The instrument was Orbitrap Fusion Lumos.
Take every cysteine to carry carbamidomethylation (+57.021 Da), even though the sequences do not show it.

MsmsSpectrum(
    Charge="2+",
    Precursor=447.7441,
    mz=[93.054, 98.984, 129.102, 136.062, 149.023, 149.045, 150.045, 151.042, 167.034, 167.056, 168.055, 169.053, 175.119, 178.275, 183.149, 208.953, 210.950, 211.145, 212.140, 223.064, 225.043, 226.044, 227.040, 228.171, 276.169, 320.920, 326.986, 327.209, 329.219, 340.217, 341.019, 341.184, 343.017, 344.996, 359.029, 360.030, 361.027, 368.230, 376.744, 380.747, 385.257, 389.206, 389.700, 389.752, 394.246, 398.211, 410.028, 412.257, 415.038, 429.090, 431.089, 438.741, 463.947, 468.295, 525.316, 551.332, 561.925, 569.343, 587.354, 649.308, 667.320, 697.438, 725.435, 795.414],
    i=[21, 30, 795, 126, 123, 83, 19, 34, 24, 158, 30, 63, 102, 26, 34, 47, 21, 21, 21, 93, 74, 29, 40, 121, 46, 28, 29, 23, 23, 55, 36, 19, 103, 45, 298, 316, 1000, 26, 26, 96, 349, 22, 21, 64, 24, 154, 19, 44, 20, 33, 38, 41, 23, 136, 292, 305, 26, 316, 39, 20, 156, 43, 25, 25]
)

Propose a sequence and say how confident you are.
VKTT(ph)PLR (99%)

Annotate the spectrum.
[(385.257, "y(3)"), (569.343, "y(5)-H3PO4"), (667.320, "y(5)"), (398.211, "y(6)(2+)"), (468.295, "y(4)-H3PO4"), (228.171, "b(2)"), (175.119, "y(1)"), (412.257, "b(4)-H3PO4"), (697.438, "y(6)-H3PO4"), (438.741, "prec-H2O(2+)"), (368.230, "y(3)-NH3"), (795.414, "y(6)"), (329.219, "b(3)"), (389.206, "y(6)-H2O(2+)"), (389.700, "y(6)-NH3(2+)"), (211.145, "b(2)-NH3"), (649.308, "y(5)-H2O")]